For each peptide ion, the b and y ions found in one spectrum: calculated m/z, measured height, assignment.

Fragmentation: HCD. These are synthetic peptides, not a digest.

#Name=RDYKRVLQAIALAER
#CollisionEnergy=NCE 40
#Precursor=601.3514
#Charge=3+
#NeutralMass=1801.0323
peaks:
(175.119, 100%) <y1>;
(272.135, 19%) <b2>;
(304.162, 5%) <y2>;
(360.201, 12%) <b5^2>;
(375.199, 9%) <y3>;
(435.199, 5%) <b3>;
(466.277, 5%) <b7^2>;
(488.283, 16%) <y4>;
(530.307, 9%) <b8^2>;
(559.320, 41%) <y5>;
(563.294, 7%) <b4>;
(565.825, 26%) <b9^2>;
(620.380, 2%) <y11^2>;
(622.367, 22%) <b10^2>;
(657.886, 43%) <b11^2>;
(672.404, 21%) <y6>;
(684.428, 3%) <y12^2>;
(714.428, 19%) <b12^2>;
(743.441, 28%) <y7>;
(749.946, 10%) <b13^2>;
(765.959, 17%) <y13^2>;
(814.468, 10%) <b14^2>;
(823.473, 14%) <y14^2>;
(871.500, 17%) <y8>;
(984.584, 12%) <y9>;
(1083.652, 7%) <y10>

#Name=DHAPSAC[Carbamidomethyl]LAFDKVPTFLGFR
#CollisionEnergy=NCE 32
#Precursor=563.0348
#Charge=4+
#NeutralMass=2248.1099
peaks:
(175.119, 9%) <y1>;
(246.650, 3%) <y4^2>;
(253.093, 17%) <b2>;
(290.130, 3%) <b6^2>;
(322.187, 3%) <y2>;
(324.130, 33%) <b3>;
(370.145, 8%) <b7^2>;
(379.209, 39%) <y3>;
(419.235, 9%) <y7^2>;
(426.687, 4%) <b8^2>;
(492.293, 23%) <y4>;
(508.215, 7%) <b5>;
(532.816, 3%) <y9^2>;
(579.252, 19%) <b6>;
(581.308, 2%) <y15^3>;
(590.330, 3%) <y10^2>;
(610.319, 2%) <y16^3>;
(639.361, 18%) <y5>;
(663.864, 9%) <y11^2>;
(699.382, 13%) <y12^2>;
(706.835, 7%) <b13^2>;
(739.283, 38%) <b7>;
(740.409, 7%) <y6>;
(755.924, 8%) <y13^2>;
(837.462, 100%) <y7>;
(852.367, 13%) <b8>;
(879.419, 3%) <b16^2>;
(923.404, 9%) <b9>;
(936.530, 16%) <y8>;
(1064.625, 3%) <y9>;
(1070.472, 3%) <b10>;
(1179.652, 3%) <y10>;
(1185.499, 3%) <b11>

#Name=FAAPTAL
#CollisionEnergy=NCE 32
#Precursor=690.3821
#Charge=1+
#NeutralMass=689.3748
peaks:
(132.102, 3%) <y1>;
(203.139, 8%) <y2>;
(219.113, 19%) <b2>;
(290.150, 15%) <b3>;
(304.187, 13%) <y3>;
(401.239, 100%) <y4>;
(472.277, 18%) <y5>;
(488.250, 6%) <b5>;
(559.287, 5%) <b6>

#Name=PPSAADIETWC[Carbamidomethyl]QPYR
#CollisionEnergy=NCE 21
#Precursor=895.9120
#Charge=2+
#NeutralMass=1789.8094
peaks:
(175.119, 8%) <y1>;
(282.145, 7%) <b3>;
(353.182, 9%) <b4>;
(424.219, 28%) <b5>;
(435.235, 36%) <y3>;
(539.246, 78%) <b6>;
(563.294, 11%) <y4>;
(652.330, 34%) <b7>;
(723.324, 15%) <y5>;
(781.373, 33%) <b8>;
(847.386, 100%) <y14^2>;
(882.420, 14%) <b9>;
(909.404, 14%) <y6>;
(1010.451, 59%) <y7>;
(1139.494, 43%) <y8>;
(1252.578, 45%) <y9>;
(1356.589, 11%) <b12>;
(1367.605, 14%) <y10>;
(1438.642, 8%) <y11>

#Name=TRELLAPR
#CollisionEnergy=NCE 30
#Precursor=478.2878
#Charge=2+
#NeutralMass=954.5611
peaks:
(175.119, 55%) <y1>;
(258.156, 20%) <b2>;
(272.172, 34%) <y2>;
(307.187, 2%) <b5^2>;
(342.706, 2%) <b6^2>;
(343.209, 41%) <y3>;
(387.199, 15%) <b3>;
(427.764, 26%) <y7^2>;
(500.283, 11%) <b4>;
(569.377, 49%) <y5>;
(613.367, 31%) <b5>;
(684.404, 100%) <b6>;
(698.420, 85%) <y6>;
(781.457, 15%) <b7>

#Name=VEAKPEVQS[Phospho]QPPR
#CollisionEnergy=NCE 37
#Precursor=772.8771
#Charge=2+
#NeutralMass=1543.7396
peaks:
(175.119, 34%) <y1>;
(229.118, 91%) <b2>;
(300.155, 25%) <b3>;
(369.224, 100%) <y3>;
(497.283, 39%) <y4>;
(1117.504, 36%) <y9>

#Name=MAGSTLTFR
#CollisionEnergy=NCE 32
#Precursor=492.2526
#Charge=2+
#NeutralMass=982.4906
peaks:
(175.119, 13%) <y1>;
(203.085, 27%) <b2>;
(260.106, 8%) <b3>;
(322.187, 4%) <y2>;
(423.235, 11%) <y3>;
(536.319, 14%) <y4>;
(637.367, 21%) <y5>;
(724.399, 14%) <y6>;
(781.420, 100%) <y7>;
(852.457, 61%) <y8>

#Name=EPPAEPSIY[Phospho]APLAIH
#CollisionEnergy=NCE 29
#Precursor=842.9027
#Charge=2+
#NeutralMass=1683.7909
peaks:
(156.077, 18%) <y1>;
(227.103, 5%) <b2>;
(269.161, 5%) <y2>;
(340.198, 5%) <y3>;
(395.193, 5%) <b4>;
(524.235, 8%) <b5>;
(550.335, 15%) <y5>;
(581.289, 47%) <y10^2>;
(621.372, 6%) <y6>;
(645.810, 2%) <y11^2>;
(729.855, 10%) <y13^2>;
(778.381, 12%) <y14^2>;
(864.402, 12%) <y7>;
(977.486, 5%) <y8>;
(1064.518, 7%) <y9>;
(1135.471, 3%) <b10>;
(1161.570, 100%) <y10>;
(1290.613, 2%) <y11>;
(1361.650, 3%) <y12>;
(1458.703, 12%) <y13>;
(1529.729, 1%) <b14>

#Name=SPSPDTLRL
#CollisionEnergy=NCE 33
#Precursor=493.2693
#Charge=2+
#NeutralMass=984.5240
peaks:
(185.092, 52%) <b2>;
(272.124, 14%) <b3>;
(288.203, 2%) <y2>;
(357.711, 39%) <y6^2>;
(401.227, 7%) <y7^2>;
(401.287, 4%) <y3>;
(449.753, 8%) <y8^2>;
(502.335, 29%) <y4>;
(617.362, 25%) <y5>;
(714.414, 100%) <y6>;
(801.446, 63%) <y7>;
(898.499, 3%) <y8>

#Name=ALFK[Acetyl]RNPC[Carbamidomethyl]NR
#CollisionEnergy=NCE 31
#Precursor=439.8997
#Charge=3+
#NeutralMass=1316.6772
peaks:
(175.119, 6%) <y1>;
(185.128, 5%) <b2>;
(273.626, 9%) <y4^2>;
(289.162, 3%) <y2>;
(408.698, 7%) <y6^2>;
(449.193, 5%) <y3>;
(493.751, 23%) <y7^2>;
(546.245, 13%) <y4>;
(567.285, 100%) <y8^2>;
(623.827, 12%) <y9^2>;
(660.288, 5%) <y5>;
(772.446, 3%) <b6>

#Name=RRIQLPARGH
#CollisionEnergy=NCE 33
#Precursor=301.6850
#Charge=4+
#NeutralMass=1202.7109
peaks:
(156.077, 73%) <y1>;
(157.108, 35%) <b2^2>;
(185.103, 12%) <y3^2>;
(213.098, 43%) <y2>;
(213.650, 16%) <b3^2>;
(220.622, 5%) <y4^2>;
(269.148, 42%) <y5^2>;
(277.680, 100%) <b4^2>;
(313.210, 12%) <b2>;
(331.214, 14%) <b8^3>;
(334.222, 25%) <b5^2>;
(350.221, 5%) <b9^3>;
(369.199, 11%) <y3>;
(382.748, 10%) <b6^2>;
(418.267, 15%) <b7^2>;
(426.294, 31%) <b3>;
(440.236, 70%) <y4>;
(537.289, 93%) <y5>;
(554.352, 7%) <b4>;
(667.436, 3%) <b5>

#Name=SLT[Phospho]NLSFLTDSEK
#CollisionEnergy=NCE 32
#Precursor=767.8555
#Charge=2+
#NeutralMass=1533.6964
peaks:
(147.113, 15%) <y1>;
(201.123, 16%) <b2>;
(363.187, 17%) <y3>;
(478.214, 16%) <y4>;
(579.262, 27%) <y5>;
(692.346, 23%) <y6>;
(839.415, 35%) <y7>;
(926.447, 100%) <y8>;
(1039.531, 19%) <y9>;
(1153.573, 15%) <y10>

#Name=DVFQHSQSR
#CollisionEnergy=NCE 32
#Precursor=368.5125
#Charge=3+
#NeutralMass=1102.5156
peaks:
(175.119, 15%) <y1>;
(215.103, 10%) <b2>;
(262.151, 15%) <y2>;
(307.654, 61%) <y5^2>;
(371.683, 2%) <y6^2>;
(390.210, 17%) <y3>;
(445.217, 12%) <y7^2>;
(477.242, 100%) <y4>;
(614.300, 97%) <y5>;
(742.359, 8%) <y6>